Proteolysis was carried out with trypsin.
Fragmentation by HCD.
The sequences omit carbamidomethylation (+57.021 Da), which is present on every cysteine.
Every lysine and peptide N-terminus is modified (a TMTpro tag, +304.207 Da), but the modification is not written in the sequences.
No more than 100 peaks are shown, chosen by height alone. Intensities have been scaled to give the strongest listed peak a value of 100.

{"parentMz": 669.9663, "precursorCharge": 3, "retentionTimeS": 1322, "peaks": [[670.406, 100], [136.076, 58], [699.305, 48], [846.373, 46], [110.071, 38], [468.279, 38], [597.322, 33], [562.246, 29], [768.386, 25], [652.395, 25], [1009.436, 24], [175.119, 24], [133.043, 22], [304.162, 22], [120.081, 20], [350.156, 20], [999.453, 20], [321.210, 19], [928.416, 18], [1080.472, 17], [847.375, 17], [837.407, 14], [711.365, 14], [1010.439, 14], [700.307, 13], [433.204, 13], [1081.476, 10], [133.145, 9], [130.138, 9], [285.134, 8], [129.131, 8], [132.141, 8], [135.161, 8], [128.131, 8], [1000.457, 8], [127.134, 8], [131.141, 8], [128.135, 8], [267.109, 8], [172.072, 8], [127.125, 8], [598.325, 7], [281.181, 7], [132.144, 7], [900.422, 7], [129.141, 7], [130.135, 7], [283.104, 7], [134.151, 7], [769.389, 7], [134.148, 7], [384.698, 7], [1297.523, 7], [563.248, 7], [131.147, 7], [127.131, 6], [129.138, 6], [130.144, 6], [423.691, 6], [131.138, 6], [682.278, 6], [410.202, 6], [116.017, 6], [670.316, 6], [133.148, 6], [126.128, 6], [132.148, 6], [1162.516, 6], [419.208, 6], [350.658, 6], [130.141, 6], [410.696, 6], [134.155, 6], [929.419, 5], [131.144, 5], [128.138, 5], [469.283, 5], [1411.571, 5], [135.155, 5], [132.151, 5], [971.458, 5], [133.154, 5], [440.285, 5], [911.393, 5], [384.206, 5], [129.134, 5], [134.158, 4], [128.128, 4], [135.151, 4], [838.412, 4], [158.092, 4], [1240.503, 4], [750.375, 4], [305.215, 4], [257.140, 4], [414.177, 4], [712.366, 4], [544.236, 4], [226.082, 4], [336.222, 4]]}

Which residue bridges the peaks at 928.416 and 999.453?
Observed difference: 71.037. Matching residue: alanine (A). Residue mass: 71.037.

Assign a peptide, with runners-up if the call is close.
YENGCAYFHEEER (prob. 0.99)

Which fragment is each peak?
y1	175.119
y2	304.162
y3	433.204
y4	562.246
y5	699.305
y5++	350.156
y6	846.373
y6++	423.691
y7	1009.436
y8	1080.472
y9	1240.503
y10	1297.523
y11	1411.571
b1	468.279
b2	597.322
b3	711.365
b4	768.386
b5	928.416
b6	999.453
b7	1162.516
y1-NH3	158.092
y4-H2O	544.236
y5-NH3	682.278
b4-H2O	750.375
b5-NH3	911.393
a1	440.285
a5	900.422
a6	971.458
int(NG)	172.072
int(FH-CO)	257.140
int(HE)	267.109
int(FH)	285.134
int(FHE)	414.177
immonium H	110.071
immonium F	120.081
immonium C(cam)	133.043
immonium Y	136.076
intact tag	305.215
reporter	126.128
reporter	127.125
reporter	127.131
reporter	127.134
reporter	128.128
reporter	128.131
reporter	128.135
reporter	128.138
reporter	129.131
reporter	129.134
reporter	129.138
reporter	129.141
reporter	130.135
reporter	130.138
reporter	130.141
reporter	130.144
reporter	131.138
reporter	131.141
reporter	131.144
reporter	131.147
reporter	132.141
reporter	132.144
reporter	132.148
reporter	132.151
reporter	133.145
reporter	133.148
reporter	133.154
reporter	134.148
reporter	134.151
reporter	134.155
reporter	134.158
reporter	135.151
reporter	135.155
reporter	135.161
y5++ isotope	350.658
b1 isotope	469.283
y4 isotope	563.248
b2 isotope	598.325
y5 isotope	700.307
b3 isotope	712.366
b4 isotope	769.389
y6 isotope	847.375
b5 isotope	929.419
b6 isotope	1000.457
y7 isotope	1010.439
y8 isotope	1081.476

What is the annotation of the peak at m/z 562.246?
The ion at m/z 562.246 is y4, corresponding to the last 4 residues (EEER), charge 1+.

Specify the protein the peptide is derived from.
Pyridoxal-dependent decarboxylase domain-containing protein 1 (PDXDC1, Q6P996), residues 131 to 143 (not unique: other genes encoding it, 1).